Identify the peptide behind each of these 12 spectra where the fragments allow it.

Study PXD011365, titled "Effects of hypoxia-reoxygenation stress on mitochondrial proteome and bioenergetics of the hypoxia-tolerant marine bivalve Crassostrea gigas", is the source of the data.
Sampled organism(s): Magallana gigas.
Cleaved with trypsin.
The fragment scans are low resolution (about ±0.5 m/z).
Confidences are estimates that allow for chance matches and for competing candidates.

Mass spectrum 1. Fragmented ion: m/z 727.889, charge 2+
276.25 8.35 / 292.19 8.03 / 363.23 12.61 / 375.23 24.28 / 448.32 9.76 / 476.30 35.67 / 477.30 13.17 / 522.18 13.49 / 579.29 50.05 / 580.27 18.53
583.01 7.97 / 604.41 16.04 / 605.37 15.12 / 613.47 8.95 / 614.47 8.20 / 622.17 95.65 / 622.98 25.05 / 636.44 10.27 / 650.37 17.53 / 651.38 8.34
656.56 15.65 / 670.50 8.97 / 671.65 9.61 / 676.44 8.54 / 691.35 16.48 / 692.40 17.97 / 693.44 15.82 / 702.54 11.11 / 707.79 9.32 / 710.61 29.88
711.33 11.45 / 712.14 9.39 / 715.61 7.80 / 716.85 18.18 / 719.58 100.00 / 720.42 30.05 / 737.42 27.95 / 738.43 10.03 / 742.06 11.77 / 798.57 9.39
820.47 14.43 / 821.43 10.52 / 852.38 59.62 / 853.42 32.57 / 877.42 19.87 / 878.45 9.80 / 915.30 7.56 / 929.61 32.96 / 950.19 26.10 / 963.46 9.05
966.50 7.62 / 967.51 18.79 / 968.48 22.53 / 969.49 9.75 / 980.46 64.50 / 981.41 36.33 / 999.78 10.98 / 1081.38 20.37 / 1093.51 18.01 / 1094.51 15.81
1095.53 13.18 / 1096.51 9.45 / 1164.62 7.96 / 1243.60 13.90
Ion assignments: no assignments
Matches: unassigned

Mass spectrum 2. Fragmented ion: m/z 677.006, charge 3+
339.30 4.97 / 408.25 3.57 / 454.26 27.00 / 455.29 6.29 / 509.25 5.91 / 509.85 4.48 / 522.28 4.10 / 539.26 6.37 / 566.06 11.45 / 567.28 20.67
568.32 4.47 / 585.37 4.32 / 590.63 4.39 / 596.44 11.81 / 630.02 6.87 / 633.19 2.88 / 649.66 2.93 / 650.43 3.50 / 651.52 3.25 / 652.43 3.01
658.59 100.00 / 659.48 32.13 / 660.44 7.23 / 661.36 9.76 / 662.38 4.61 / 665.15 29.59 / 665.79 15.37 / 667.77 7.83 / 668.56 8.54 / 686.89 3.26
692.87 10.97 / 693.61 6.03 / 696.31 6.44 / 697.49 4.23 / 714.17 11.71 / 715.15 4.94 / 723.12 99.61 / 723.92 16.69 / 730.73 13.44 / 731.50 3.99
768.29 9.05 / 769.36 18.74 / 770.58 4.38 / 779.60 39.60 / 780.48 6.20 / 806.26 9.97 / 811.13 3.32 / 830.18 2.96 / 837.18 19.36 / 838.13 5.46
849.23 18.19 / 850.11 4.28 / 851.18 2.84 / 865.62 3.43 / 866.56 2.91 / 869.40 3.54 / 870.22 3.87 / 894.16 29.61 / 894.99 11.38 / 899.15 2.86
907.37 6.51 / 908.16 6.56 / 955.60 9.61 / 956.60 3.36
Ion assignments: 454.26 b4-H2O | 455.29 b4-H2O M+1 | 509.25 y8^2+ | 566.06 y9^2+ | 567.28 b5-H2O | 585.37 b5 | 596.44 y15^3+ | 630.02 y10^2+ | 658.59 y11^2+ | 696.31 b6-H2O | 714.17 b6 or y12-H2O^2+ | 723.12 y12^2+ | 779.60 y13^2+ | 837.18 y14^2+ | 894.16 y15^2+
Matches:
1. ELNDLEGQIHEVNMLFK, 0.99

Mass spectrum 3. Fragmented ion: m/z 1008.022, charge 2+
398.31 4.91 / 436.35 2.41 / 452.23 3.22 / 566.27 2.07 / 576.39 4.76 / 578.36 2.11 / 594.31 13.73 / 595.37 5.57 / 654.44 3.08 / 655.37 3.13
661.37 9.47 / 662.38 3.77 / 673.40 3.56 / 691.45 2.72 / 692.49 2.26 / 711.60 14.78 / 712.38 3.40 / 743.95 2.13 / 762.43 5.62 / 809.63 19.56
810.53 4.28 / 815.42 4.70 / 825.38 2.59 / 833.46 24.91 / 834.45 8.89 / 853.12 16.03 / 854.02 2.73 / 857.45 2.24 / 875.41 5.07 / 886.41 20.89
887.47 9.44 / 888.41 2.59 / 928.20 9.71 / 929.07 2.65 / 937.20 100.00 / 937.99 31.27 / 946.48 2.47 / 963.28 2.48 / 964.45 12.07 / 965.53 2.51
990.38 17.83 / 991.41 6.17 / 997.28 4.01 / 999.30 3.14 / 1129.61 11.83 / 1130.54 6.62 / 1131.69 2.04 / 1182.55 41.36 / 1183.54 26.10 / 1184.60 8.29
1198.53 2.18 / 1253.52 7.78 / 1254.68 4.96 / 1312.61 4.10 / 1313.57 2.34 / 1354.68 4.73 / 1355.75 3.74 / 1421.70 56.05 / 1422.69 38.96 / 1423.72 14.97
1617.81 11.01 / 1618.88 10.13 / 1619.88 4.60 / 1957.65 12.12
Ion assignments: no assignments
Matches: no reliable match

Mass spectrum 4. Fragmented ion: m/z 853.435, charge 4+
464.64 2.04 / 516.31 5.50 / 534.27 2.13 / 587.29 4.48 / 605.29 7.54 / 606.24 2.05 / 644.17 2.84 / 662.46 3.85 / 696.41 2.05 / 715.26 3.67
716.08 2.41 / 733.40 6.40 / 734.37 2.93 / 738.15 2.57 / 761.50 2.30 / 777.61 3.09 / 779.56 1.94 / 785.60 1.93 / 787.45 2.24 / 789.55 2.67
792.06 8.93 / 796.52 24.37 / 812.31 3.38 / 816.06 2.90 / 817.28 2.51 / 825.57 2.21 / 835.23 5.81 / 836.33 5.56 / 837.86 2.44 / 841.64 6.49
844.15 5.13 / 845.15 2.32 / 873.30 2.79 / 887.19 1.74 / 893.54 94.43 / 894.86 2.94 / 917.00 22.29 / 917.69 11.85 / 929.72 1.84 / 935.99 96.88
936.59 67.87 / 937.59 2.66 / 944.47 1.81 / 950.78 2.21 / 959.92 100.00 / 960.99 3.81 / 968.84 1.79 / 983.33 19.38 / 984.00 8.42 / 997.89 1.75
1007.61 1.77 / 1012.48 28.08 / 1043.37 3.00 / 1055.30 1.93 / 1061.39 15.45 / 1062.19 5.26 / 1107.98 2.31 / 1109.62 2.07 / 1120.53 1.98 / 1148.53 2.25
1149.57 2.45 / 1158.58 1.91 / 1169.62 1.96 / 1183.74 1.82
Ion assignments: no assignments
Matches: not identified

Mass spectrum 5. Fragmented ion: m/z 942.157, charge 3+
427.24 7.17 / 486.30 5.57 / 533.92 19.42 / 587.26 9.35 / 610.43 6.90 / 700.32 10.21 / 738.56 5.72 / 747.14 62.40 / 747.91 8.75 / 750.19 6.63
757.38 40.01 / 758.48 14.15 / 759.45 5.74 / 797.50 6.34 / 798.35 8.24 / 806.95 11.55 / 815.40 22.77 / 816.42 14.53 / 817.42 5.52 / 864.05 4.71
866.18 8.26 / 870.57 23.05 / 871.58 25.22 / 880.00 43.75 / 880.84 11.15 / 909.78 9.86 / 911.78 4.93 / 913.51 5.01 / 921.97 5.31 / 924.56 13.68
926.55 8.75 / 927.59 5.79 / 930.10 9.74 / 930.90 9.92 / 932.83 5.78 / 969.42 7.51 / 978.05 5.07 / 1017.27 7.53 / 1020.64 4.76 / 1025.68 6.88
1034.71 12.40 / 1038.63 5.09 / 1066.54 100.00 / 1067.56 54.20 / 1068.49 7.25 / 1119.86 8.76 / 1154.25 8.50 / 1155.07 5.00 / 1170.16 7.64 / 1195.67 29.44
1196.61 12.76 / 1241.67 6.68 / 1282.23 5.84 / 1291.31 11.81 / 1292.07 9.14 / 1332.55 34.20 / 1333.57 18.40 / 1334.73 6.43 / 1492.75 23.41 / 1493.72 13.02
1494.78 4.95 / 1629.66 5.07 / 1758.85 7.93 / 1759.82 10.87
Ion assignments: no assignments
Matches: not identified

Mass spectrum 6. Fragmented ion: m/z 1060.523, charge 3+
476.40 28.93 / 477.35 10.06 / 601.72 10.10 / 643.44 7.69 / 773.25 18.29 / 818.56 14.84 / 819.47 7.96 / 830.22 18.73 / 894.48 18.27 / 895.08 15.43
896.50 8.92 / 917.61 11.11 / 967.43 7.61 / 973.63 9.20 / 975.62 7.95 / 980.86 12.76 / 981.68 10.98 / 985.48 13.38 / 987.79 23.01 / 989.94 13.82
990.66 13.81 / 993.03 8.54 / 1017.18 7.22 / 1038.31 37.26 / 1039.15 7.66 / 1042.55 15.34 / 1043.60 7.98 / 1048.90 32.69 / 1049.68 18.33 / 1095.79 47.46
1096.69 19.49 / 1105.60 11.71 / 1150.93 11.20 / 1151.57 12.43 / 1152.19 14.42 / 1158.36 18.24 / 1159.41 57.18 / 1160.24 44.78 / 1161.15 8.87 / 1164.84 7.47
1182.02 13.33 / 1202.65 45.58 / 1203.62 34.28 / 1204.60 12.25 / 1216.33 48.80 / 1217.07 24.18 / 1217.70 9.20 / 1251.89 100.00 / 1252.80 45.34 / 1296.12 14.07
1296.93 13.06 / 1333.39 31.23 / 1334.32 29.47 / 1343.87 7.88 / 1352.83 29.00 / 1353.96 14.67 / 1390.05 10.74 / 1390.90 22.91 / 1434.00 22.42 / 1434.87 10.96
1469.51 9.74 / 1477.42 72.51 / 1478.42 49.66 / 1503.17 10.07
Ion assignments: no assignments
Matches: not identified

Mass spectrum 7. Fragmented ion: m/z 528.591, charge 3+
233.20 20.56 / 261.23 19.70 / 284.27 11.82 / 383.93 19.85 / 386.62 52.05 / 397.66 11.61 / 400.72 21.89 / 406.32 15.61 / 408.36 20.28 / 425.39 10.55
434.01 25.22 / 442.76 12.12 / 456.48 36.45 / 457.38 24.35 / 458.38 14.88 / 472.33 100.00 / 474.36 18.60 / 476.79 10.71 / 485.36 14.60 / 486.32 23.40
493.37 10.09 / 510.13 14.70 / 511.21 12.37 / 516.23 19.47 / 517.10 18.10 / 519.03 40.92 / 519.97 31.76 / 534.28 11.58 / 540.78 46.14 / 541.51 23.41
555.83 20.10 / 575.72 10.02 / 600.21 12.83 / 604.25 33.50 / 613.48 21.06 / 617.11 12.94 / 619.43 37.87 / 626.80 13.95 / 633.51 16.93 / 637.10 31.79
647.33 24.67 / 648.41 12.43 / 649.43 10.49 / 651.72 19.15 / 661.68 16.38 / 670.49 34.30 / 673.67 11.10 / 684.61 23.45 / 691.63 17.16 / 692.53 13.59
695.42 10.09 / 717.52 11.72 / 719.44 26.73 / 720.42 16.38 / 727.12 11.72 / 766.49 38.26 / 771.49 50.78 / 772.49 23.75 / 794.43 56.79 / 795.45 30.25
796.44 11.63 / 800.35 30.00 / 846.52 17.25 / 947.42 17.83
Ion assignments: 474.36 y9^2+ or b4 | 519.03 y5 | 555.83 y10^2+ | 637.10 b5 | 684.61 y12^2+ | 717.52 y7 | 719.44 b13^2+ | 947.42 y9
Matches:
1. SEEKYMVVVAGDEK, 0.40

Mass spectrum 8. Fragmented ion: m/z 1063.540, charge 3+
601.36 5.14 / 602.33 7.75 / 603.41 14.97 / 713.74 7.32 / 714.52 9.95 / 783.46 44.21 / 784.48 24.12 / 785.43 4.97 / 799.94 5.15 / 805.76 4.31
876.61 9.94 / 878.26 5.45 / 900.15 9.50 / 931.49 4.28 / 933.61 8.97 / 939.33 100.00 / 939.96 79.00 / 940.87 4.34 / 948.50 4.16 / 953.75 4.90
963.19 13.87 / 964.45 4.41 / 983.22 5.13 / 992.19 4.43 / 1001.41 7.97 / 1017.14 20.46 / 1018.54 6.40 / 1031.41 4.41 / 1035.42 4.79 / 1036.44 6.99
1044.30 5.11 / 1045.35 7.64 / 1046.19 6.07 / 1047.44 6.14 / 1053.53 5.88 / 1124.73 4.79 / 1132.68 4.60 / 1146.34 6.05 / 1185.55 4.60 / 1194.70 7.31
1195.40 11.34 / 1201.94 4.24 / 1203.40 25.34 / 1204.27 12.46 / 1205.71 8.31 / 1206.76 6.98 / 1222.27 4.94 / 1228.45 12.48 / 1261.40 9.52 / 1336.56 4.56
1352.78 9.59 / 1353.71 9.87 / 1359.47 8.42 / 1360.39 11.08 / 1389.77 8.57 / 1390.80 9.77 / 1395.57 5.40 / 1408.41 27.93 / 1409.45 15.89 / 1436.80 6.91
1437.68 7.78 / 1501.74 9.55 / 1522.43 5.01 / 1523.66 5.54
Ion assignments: no assignments
Matches: no confident match

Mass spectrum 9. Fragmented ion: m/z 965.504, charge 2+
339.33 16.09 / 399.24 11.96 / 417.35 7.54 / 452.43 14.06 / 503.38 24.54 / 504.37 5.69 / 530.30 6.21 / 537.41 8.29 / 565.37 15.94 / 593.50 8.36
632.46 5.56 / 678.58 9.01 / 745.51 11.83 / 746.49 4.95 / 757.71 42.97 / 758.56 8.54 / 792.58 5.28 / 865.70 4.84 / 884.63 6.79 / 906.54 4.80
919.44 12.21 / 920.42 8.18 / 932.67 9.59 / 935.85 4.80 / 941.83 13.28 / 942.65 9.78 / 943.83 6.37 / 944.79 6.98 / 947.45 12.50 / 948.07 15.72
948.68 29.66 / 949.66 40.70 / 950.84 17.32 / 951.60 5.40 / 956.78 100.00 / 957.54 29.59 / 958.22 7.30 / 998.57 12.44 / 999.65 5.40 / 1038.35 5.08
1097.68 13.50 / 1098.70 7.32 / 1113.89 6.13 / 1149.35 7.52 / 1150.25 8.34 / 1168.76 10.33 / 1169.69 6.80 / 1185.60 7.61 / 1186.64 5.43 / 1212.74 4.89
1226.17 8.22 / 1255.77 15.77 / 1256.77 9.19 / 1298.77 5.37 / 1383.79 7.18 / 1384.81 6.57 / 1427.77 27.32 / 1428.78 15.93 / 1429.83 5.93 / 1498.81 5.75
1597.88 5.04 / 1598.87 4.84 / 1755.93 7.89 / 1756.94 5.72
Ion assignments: no assignments
Matches: no reliable match

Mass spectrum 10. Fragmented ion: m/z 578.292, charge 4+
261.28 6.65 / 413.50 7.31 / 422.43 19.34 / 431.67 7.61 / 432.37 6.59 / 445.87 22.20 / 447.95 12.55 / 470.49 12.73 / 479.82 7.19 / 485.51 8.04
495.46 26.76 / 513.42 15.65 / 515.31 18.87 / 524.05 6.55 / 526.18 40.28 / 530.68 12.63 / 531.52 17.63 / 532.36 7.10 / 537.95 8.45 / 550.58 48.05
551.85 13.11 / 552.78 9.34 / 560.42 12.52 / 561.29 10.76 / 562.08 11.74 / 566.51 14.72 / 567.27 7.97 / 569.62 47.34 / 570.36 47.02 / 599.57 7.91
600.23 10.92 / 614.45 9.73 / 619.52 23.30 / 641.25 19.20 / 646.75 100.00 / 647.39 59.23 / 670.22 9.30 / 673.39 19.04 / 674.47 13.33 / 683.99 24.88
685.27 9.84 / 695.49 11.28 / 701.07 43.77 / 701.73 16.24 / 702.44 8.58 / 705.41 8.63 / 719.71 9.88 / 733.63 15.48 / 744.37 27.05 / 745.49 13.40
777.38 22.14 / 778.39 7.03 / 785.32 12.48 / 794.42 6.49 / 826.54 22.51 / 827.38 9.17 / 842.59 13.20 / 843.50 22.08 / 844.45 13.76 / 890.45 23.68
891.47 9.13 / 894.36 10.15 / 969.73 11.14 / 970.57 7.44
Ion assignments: no assignments
Matches: unidentified

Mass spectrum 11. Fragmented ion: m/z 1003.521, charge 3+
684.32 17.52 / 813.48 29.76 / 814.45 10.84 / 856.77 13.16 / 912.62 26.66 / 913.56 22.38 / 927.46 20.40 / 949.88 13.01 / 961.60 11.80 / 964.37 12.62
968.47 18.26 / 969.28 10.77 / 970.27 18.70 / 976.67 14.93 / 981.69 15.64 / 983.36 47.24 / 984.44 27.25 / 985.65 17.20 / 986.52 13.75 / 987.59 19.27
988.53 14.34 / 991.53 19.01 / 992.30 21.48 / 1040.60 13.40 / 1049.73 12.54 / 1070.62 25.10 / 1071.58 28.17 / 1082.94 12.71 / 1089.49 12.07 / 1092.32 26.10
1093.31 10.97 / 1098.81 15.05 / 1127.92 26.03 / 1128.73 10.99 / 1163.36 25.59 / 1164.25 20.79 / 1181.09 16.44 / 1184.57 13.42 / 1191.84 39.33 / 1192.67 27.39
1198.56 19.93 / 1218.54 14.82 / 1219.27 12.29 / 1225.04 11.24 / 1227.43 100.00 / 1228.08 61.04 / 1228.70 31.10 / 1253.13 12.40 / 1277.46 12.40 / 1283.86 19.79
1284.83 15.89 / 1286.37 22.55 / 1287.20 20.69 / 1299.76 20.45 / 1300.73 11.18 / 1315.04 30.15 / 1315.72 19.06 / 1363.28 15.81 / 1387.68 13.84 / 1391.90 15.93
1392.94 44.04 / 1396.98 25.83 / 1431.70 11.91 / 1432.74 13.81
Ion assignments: no assignments
Matches: none found

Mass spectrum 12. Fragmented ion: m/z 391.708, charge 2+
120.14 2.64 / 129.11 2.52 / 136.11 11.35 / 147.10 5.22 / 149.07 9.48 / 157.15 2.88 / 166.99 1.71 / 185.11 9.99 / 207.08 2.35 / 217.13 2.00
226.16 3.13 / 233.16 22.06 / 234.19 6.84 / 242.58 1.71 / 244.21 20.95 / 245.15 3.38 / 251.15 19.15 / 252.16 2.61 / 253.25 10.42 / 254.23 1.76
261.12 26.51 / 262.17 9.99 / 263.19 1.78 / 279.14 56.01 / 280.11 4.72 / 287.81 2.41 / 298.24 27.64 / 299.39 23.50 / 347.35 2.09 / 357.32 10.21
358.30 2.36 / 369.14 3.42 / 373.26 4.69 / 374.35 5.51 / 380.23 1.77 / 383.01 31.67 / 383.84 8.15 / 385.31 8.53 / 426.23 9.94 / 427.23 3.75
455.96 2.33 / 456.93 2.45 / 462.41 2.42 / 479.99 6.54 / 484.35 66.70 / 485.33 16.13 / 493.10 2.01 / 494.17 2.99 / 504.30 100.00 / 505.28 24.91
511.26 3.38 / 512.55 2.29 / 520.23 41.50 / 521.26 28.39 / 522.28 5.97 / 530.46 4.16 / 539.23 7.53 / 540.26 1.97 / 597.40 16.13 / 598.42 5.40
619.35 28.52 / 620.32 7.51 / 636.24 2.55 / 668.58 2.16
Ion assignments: no assignments
Matches: unidentified